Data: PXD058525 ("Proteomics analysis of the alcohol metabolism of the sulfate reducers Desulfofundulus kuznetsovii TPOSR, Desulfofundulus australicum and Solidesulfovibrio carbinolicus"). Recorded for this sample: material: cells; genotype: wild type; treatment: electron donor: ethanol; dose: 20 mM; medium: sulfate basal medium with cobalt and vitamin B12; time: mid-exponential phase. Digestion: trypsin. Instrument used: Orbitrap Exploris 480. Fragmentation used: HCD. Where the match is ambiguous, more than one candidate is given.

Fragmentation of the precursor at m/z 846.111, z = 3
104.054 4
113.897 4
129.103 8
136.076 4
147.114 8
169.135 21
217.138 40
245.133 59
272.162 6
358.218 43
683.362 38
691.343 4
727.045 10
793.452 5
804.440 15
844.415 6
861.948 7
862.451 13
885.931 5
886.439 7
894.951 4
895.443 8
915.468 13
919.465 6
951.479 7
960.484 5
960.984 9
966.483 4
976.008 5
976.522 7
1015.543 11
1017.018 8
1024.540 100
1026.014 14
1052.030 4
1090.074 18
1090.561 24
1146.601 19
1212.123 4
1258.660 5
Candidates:
1. LMLMPLDDHLVHRGDGVFETLK | near certain, 99%
Modified residues: none
Explained intensity: 66%
Bonds covered: 11 of 21
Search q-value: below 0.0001
Observed mass: 2535.311 Da
Residues the ladder does not order: H9-V11, H12-D15, G16-L21
Peak annotations: Imm-M 104.054 | y1-H2O 129.103 | y1 147.114 | a2 217.138 | b2 245.133 | b3 358.218 | internal-PLDDHL 691.343 | y19^3+ 727.045 | y7 793.452 | y14^2+ 804.440 | y15^2+ 861.948 | y15^2+ iso1 862.451 | y16^2+ 919.465 | y17^2+ 976.008 | y18-H2O^2+ 1015.543 | y18^2+ 1024.540 | y19^2+ 1090.074 | y20^2+ 1146.601 | y21^2+ 1212.123 | y11 1258.660